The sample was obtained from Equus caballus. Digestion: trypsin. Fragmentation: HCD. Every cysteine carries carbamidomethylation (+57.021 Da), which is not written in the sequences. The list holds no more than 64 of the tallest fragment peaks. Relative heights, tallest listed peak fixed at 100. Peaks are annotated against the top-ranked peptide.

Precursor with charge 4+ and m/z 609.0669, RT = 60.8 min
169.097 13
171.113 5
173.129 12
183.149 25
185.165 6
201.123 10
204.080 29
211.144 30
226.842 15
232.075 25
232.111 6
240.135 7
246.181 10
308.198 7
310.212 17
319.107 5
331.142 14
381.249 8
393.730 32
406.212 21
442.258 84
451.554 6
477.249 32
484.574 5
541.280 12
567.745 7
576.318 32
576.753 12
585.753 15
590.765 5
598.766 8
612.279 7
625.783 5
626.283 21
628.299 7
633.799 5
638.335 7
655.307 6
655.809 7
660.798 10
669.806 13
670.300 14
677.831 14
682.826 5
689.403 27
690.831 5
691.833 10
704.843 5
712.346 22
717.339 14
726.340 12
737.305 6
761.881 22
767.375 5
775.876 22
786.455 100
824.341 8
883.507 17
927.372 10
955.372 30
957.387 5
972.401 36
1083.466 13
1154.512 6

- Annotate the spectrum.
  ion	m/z
y2	246.181
y3	406.212
y4	477.249
y5	576.318
y6	689.403
y7	786.455
y7²⁺	393.730
y8	883.507
y8²⁺	442.258
b2	232.075
b3	319.107
b6	737.305
b7	824.341
b8	955.372
b9	1083.466
b10²⁺	585.753
b12²⁺	691.833
b14²⁺	775.876
b10-H2O²⁺	576.753
b12-H2O²⁺	682.826
a2	204.080
internal PA	169.097
internal VA	171.113
internal SI-CO	173.129
internal PL-CO	183.149
internal SI	201.123
internal PL	211.144
internal PPL	308.198
internal IVP	310.212
internal VAC	331.142
internal IVPA	381.249
internal PLVAC	541.280
internal PPLVAC	638.335

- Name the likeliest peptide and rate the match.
  1) CASFRDSMKSIVPAPPLVACVK (confidence 99%)

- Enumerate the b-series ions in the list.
  b2, b3, b6, b7, b8, b9, b10, b12 and b14.